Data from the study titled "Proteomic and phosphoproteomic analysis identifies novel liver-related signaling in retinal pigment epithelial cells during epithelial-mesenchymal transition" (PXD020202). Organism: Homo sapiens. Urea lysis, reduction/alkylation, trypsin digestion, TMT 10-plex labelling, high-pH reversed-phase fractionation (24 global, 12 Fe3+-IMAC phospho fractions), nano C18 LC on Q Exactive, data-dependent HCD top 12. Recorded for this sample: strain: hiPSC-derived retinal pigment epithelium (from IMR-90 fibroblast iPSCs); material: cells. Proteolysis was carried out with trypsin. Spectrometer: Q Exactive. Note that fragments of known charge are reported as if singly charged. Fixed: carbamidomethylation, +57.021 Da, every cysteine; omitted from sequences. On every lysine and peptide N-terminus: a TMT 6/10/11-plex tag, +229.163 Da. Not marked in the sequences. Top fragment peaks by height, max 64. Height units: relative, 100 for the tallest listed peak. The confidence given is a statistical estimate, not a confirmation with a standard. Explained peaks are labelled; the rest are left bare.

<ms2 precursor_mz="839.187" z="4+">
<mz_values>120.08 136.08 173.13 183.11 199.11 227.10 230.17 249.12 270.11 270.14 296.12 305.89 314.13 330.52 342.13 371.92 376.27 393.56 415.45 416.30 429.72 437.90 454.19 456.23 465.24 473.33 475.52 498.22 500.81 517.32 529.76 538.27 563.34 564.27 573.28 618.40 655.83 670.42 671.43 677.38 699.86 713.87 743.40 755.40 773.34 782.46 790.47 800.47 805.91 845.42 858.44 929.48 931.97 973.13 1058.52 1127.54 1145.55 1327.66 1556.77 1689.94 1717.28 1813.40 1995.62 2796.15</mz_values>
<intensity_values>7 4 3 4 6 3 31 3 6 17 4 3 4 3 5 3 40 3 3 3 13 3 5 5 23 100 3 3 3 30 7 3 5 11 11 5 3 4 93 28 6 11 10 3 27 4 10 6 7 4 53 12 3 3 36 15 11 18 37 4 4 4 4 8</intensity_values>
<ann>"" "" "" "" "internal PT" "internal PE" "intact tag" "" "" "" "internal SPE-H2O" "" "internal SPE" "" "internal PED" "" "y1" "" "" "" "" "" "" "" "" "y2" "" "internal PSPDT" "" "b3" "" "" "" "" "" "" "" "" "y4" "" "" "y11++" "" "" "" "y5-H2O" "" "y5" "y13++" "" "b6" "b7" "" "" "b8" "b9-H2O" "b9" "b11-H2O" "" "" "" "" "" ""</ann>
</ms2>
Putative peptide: SLSPEDAESLSVLSVPSPDTANQEPTPK (very likely)
Modifications: only the fixed ones | Calculated mass: 3352.7292 Da | Share of listed intensity explained: 60% | Protein match: Microtubule-associated protein 1A (MAP1A, P78559) | Residues: 1144-1171 | Organism: Homo sapiens | Observed mass: 3352.719 Da | Residues the ladder does not order: S1-S3, P4-D6, L10-V15, P16-S17, P18-Q23, P25-T26